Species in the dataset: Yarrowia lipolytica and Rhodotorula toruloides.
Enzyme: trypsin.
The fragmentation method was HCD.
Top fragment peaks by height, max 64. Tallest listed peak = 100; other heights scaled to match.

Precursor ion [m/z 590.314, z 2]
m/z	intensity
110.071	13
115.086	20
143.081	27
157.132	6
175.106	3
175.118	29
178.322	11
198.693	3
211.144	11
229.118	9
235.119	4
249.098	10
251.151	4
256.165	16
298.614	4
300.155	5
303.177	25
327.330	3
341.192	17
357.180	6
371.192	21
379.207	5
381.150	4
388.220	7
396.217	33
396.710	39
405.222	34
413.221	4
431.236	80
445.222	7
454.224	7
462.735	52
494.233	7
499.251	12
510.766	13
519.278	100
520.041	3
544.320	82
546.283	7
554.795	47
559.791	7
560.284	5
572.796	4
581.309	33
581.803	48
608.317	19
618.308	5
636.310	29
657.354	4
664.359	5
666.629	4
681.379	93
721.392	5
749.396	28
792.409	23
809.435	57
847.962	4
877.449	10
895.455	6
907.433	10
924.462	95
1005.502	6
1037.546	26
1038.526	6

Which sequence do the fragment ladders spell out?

A precursor at m/z 590.314 with charge 2+ means a neutral mass of 1178.613 Da.

y series, read from the C-terminus, beginning at water plus a proton (19.018):
y1 175.118: +156.100 = R
y2 303.177: +128.059 = Q
y3 431.236: +128.059 = Q
y4 544.320: +113.084 = L/I
y5 681.379: +137.059 = H
y6 809.435: +128.056 = Q
y7 924.462: +115.027 = D
y8 1037.546: +113.084 = L/I
From the last y ion to the intact peptide (MH+): 142.07 = a mass that would fit A + A

b ions, from the N-terminus, starting at a proton (1.007):
b2 143.081: +142.074 = a mass that would fit A + A
b3 256.165: +113.084 = L/I
b4 371.192: +115.027 = D
b5 499.251: +128.059 = Q
b6 636.310: +137.059 = H
b7 749.396: +113.086 = L/I
b8 877.449: +128.053 = Q
b9 1005.502: +128.053 = Q
Remaining mass between the last b ion and MH+ - H2O: 156.11 = R

What the steps support is {142.074}LDQHLQQR; they leave the rest open. L stands for leucine or isoleucine, which have the same mass.

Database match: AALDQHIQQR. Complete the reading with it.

The gap of 142.074 is AA, calculated 142.074.
The whole peptide comes to 1178.616 Da, against 1178.613 measured.

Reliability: almost certain
Fragment assignments: imm. H 110.071, a2 115.086, b2 143.081, y1 175.118, LD internal 229.118, HI internal 251.151, b3 256.165, ALD internal 300.155, y2 303.177, y5^2 341.192, b4 371.192, QHI internal 379.207, DQH internal 381.150, y6-17^2 396.710, y6^2 405.222, y3 431.236, y7-17^2 454.224, y7^2 462.735, LDQH internal 494.233, b5 499.251, y8-17^2 510.766, y8^2 519.278, y4 544.320, y9-17^2 546.283, y9^2 554.795, precursor-18^2 581.309, precursor-17^2 581.803, a6 608.317, b6 636.310, y5 681.379, b7 749.396, y6-17 792.409, y6 809.435, b8 877.449, y7-17 907.433, y7 924.462, b9 1005.502, y8 1037.546